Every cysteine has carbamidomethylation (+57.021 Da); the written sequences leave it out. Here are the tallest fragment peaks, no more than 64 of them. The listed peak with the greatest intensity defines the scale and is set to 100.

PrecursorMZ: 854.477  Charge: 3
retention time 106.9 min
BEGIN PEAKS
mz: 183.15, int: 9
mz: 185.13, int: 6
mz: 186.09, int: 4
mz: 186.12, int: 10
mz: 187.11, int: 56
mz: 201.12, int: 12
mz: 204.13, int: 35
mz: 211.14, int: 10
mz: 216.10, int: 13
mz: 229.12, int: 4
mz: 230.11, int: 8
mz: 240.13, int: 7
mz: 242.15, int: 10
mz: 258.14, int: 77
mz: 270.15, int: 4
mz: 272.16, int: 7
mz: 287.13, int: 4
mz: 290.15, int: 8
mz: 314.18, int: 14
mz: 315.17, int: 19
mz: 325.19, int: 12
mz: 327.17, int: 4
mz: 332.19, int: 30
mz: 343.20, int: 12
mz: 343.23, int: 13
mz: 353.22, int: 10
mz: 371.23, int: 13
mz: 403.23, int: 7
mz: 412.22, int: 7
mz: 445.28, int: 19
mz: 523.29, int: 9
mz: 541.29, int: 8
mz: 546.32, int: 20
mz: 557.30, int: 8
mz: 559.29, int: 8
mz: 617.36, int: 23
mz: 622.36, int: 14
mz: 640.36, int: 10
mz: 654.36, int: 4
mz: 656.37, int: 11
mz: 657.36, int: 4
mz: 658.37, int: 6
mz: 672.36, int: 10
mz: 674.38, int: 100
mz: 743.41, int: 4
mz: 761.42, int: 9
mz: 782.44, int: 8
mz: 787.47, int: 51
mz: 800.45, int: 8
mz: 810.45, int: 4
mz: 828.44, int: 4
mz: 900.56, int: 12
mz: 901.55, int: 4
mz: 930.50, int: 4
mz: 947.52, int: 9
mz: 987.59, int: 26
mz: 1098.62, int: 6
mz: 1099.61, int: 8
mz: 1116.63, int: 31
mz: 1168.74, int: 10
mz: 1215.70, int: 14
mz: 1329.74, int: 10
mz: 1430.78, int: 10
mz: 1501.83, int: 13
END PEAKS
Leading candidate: SVAISTVAAFIATNVESLLGATLQGK
Conf.: confident, 99%
Elemental formula: C114H193N29O37
Monoisotopic mass: 2560.4112 Da
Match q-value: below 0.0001
From protein: Uncharacterized protein (PHATRDRAFT_10054, B7FSH9)
Protein positions: 201-226
Species: Phaeodactylum tricornutum
Residues whose order the peaks leave open: S1-V2, S5-V7, G25-K26
Peak labels: 185.13 (int. AI), 186.09 (int. QG), 186.12 (y2-H2O), 187.11 (b2), 201.12 (int. IS), 204.13 (y2), 216.10 (int. TN), 229.12 (int. VE), 230.11 (int. GAT), 240.13 (b3-H2O), 242.15 (int. LQ), 258.14 (b3), 272.16 (int. AIS), 287.13 (int. ATN), 290.15 (int. AAF), 314.18 (y3-H2O), 315.17 (y3-NH3), 332.19 (y3), 343.23 (a4), 353.22 (b4-H2O), 371.23 (b4), 403.23 (int. AAFI), 445.28 (y4), 541.29 (b6-H2O), 546.32 (y5), 617.36 (y6), 640.36 (b7-H2O), 656.37 (y7-H2O), 657.36 (y7-NH3), 658.37 (b7), 674.38 (y7), 782.44 (b9-H2O), 787.47 (y8), 800.45 (b9), 900.56 (y9), 947.52 (b10), 987.59 (y10), 1098.62 (y11-H2O), 1099.61 (y11-NH3), 1116.63 (y11), 1215.70 (y12), 1329.74 (y13), 1430.78 (y14), 1501.83 (y15)

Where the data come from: The sample material stems from Phaeodactylum tricornutum. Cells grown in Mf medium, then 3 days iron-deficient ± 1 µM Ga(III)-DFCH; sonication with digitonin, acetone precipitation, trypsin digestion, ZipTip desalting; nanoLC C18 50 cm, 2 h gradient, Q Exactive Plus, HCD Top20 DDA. Sample conditions: material: cells. For digestion, trypsin was used. Instrument: Q Exactive Plus.